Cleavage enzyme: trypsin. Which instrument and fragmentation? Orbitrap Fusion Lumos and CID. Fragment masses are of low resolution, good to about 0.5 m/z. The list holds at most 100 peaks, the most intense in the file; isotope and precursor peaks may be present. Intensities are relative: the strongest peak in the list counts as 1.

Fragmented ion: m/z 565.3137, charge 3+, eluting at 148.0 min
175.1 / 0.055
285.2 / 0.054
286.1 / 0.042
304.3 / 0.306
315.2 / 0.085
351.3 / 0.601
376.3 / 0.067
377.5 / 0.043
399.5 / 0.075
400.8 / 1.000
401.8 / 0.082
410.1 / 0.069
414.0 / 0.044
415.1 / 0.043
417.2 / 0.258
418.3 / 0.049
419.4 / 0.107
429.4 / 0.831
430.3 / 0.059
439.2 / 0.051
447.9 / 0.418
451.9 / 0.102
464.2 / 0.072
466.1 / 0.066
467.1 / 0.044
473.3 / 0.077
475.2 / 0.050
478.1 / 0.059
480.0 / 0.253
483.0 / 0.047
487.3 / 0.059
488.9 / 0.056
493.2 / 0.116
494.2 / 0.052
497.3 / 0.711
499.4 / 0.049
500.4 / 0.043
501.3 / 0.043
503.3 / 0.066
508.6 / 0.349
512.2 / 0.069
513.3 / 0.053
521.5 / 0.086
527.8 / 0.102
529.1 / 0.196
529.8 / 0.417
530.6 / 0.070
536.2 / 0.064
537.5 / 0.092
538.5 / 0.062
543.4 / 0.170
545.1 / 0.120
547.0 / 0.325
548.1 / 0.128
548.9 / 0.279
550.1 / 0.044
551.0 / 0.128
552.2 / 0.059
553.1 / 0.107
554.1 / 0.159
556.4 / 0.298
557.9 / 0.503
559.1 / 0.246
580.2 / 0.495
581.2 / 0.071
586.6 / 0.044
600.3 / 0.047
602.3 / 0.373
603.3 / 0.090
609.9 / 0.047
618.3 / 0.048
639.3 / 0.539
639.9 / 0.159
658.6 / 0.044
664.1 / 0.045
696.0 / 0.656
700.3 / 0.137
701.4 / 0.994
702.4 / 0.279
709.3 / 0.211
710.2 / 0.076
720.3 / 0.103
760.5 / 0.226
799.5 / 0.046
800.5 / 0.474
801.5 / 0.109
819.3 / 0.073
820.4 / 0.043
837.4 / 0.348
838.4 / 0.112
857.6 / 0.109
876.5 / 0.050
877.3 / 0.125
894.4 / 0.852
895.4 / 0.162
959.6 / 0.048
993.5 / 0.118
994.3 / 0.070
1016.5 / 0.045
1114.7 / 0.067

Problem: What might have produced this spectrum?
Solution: [+229.1629]-SSVVVVGQEYLER [confident]

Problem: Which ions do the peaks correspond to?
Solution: 175.1 is y1 | 304.3 is y2 | 417.2 is y3 | 580.2 is y4 | 709.3 is y5 | 837.4 is y6 | 419.4 is y6^2+ | 894.4 is y7 | 447.9 is y7^2+ | 993.5 is y8 | 497.3 is y8^2+ | 547.0 is y9^2+ | 503.3 is b3 | 602.3 is b4 | 701.4 is b5 | 800.5 is b6 | 400.8 is b6^2+ | 857.6 is b7 | 429.4 is b7^2+ | 493.2 is b8^2+ | 1114.7 is b9 | 557.9 is b9^2+ | 639.3 is b10^2+ | 696.0 is b11^2+ | 760.5 is b12^2+ | 548.9 is b9-H2O^2+ | 376.3 is a2 | 418.3 is y3 isotope | 581.2 is y4 isotope | 603.3 is b4 isotope | 702.4 is b5 isotope | 710.2 is y5 isotope | 801.5 is b6 isotope | 838.4 is y6 isotope | 895.4 is y7 isotope | 994.3 is y8 isotope

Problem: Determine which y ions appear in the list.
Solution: y1, y2, y3, y4, y5, y6, y7, y8 and y9.

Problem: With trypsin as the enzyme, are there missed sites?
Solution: No missed sites.

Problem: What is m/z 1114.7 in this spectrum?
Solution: m/z 1114.7 is assigned as b9, that is, the first 9 residues (SSVVVVGQE), charge 1+.

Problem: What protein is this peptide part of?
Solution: Acyl-CoA synthetase family member 3 (Acsf3, D3ZUX7), residues 226 to 238.